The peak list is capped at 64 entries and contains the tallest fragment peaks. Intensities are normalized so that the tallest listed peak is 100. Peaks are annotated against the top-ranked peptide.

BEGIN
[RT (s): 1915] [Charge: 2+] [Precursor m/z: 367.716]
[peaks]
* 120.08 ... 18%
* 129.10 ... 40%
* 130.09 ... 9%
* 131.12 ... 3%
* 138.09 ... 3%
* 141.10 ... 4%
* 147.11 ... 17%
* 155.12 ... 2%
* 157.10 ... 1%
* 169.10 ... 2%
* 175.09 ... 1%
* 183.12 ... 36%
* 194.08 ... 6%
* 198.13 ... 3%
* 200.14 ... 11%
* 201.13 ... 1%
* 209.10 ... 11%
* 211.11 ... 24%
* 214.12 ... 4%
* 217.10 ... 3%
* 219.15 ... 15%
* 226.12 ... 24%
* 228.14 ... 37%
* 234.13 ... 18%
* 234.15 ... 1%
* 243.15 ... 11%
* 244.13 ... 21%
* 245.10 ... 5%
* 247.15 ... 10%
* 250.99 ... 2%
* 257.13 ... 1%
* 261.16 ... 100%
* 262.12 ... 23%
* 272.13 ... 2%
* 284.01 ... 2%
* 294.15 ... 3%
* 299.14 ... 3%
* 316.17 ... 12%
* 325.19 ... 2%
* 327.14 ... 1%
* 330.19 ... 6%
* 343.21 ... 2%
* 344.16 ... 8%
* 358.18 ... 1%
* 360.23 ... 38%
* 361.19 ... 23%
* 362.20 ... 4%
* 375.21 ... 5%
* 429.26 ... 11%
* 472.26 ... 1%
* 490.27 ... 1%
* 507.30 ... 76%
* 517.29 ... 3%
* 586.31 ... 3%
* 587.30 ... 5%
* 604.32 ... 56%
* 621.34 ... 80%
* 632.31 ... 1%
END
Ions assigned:
261.16  y2+
621.34  y5+
507.30  y4+
604.32  y5-NH3+
129.10  y1-H2O+
360.23  y3+
228.14  b2+
211.11  b2-NH3+
262.12  int(NF)
361.19  int(NFV)
244.13  y2-NH3+
120.08  Imm-F
234.13  int(NF-CO)
147.11  y1+
219.15  int(FV-CO)
243.15  y2-H2O+
200.14  a2+
247.15  int(FV)
130.09  y1-NH3+
375.21  b3+
214.12  int(VN)
343.21  y3-NH3+
358.18  b3-NH3+
490.27  y4-NH3+
Candidate sequences:
  LNFVNK - confident, 99%
Modified residues: none
Protein: Dedicator of cytokinesis protein 8 (DOCK8, Q8NF50)
Taxon: Homo sapiens
Precursor neutral mass: 733.417 Da
Residues the ladder does not order: none

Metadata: Biological source: Homo sapiens. Digestion: trypsin. Fragmentation was done with HCD.